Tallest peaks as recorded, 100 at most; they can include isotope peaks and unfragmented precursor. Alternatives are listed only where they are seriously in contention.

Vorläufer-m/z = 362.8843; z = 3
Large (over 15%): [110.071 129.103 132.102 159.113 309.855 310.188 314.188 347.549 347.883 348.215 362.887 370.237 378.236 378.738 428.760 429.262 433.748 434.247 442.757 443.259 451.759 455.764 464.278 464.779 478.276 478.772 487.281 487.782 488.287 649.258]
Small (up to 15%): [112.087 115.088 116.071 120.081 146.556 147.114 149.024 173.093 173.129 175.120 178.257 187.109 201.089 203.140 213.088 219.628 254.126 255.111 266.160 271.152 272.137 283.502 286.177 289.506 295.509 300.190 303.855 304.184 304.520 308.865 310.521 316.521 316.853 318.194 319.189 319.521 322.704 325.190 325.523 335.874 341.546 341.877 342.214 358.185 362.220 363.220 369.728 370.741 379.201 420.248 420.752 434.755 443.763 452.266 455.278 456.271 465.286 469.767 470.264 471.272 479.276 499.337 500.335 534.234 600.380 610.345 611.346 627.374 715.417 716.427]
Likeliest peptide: NRSLRKEAL
Estimated probability: 99%
Modified residues: none; Formula: C45H83N17O14; Calculated mass: 1085.6305 Da; Error: +0.5 ppm; Matched intensity: 29%; From protein: Inactive hydroxysteroid dehydrogenase-like protein 1 (HSDL1, Q3SXM5); Residues: 318-326; Residues the ladder does not order: N1-R2
Identified fragments:
imm. R-NH3 112.087
y(1) 132.102
y(2) 203.140
b(2)-NH3 254.126
b(2) 271.152
b(5)++ 314.188
b(3) 358.185
precursor+++ 362.887
precursor+++ 13C 363.220
b(6)-NH3++ 369.728
b(6)++ 378.236
b(6)++ 13C 378.738
b(7)-H2O++ 433.748
b(7)-NH3++ 434.247
b(7)++ 442.757
b(7)++ 13C 443.259
b(7)++ 13C2 443.763
b(8)-NH3++ 469.767
b(8)-NH3++ 13C 470.264
b(4) 471.272
b(8)++ 478.276
b(5)-NH3 610.345
b(5) 627.374

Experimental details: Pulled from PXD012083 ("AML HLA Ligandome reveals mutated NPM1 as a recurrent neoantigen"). Source species: Homo sapiens. The sample: clinical group: acute myeloid leukemia; extract: HLA-bound peptides (immunoprecipitation). The peptides went into the measurement without being digested by a protease. For these spectra the fragmentation method was HCD.